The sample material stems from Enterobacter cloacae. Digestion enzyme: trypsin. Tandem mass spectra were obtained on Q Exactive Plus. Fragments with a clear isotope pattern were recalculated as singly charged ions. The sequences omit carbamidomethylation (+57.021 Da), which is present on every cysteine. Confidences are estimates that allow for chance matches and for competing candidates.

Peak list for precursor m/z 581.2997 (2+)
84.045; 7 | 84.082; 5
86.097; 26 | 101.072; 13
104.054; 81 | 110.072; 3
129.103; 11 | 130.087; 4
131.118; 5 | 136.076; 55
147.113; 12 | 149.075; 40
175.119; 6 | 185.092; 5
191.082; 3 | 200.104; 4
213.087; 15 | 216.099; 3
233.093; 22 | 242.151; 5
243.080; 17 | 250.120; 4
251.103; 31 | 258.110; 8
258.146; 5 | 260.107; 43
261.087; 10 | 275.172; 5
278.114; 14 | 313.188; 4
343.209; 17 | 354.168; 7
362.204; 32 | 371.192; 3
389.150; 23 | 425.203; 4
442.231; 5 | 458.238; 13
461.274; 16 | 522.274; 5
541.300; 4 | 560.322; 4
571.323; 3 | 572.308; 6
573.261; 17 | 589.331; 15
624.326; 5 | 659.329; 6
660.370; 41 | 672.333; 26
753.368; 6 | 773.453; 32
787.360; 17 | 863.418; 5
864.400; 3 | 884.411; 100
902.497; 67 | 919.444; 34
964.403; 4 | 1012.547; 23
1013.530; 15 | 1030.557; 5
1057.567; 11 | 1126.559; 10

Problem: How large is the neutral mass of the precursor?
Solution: Applying (m/z − 1.00728) × 2 yields 1160.585 Da.

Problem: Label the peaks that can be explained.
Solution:
147.113	y1
275.172	y2
362.204	y3
461.274	y4
589.331	y5
660.370	y6
773.453	y7
902.497	y8
1030.557	y9
260.107	b2
389.150	b3
129.103	y1-H2O
130.087	y1-NH3
258.146	y2-NH3
571.323	y5-H2O
572.308	y5-NH3
1012.547	y9-H2O
1013.530	y9-NH3
243.080	b2-NH3
200.104	AQ internal
216.099	SQ internal
258.110	QE internal
313.188	LAQ internal
371.192	QEL internal
442.231	QELA internal
84.045	imm. E-H2O
84.082	imm. K-NH3
86.097	imm. L/I
101.072	imm. Q
104.054	imm. M

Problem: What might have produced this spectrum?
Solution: MQELAQVSQK 99%

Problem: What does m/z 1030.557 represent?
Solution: It is y9 at m/z 1030.557: the last 9 residues (QELAQVSQK), charge 1+.

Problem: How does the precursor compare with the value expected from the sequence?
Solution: Since the calculated m/z is 581.3003, the error works out to -1.0 ppm.

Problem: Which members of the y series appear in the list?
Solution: y1, y2, y3, y4, y5, y6, y7, y8 and y9.